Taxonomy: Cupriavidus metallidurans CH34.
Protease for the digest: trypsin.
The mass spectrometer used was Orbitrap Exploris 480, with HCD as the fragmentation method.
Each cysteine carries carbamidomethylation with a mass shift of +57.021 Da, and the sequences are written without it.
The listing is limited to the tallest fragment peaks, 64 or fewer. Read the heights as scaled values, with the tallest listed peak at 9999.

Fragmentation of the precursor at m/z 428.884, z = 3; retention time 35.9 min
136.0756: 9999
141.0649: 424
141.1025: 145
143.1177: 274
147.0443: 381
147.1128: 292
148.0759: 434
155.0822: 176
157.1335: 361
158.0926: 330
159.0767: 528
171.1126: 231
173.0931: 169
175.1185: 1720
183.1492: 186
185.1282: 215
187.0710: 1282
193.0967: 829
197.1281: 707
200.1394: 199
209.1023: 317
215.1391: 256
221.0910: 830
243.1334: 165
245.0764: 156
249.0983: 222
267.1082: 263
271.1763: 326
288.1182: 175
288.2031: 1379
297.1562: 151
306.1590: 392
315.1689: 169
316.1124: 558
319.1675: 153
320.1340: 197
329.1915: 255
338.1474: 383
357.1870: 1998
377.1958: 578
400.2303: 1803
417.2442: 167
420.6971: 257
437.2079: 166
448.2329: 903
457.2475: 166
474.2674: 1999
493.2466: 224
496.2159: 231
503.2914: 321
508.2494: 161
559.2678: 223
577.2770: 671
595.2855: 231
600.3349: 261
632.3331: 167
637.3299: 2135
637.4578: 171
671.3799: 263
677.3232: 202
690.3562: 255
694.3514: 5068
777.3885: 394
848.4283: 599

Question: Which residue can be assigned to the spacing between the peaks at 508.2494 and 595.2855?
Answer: The interval measures 87.0361 and matches serine (S), residue mass 87.0320.

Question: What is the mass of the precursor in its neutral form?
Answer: 1283.630 Da, i.e. (m/z − 1.00728) × 3.

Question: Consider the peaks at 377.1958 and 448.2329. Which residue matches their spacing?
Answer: Difference 71.0371, in line with alanine (A) (residue mass 71.0371).

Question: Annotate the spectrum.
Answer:
y1	175.1185
y4	448.2329
y5	577.2770
y8	848.4283
y3	377.1958
y7	777.3885
y2	306.1590
y1-NH3	158.0926
a2	143.1177
y6	690.3562
b6	595.2855
b2	171.1126
y9++	493.2466
y5-H2O	559.2678
b5	508.2494

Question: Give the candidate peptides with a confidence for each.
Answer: VAEHASLEAAMR - 99%
Another precursor seems to contribute: YGYGELR (2+, m/z 429.21): b2 221.0910, y2 288.2031, y3 417.2442, y4 474.2674, y5 637.3299, y6 694.3514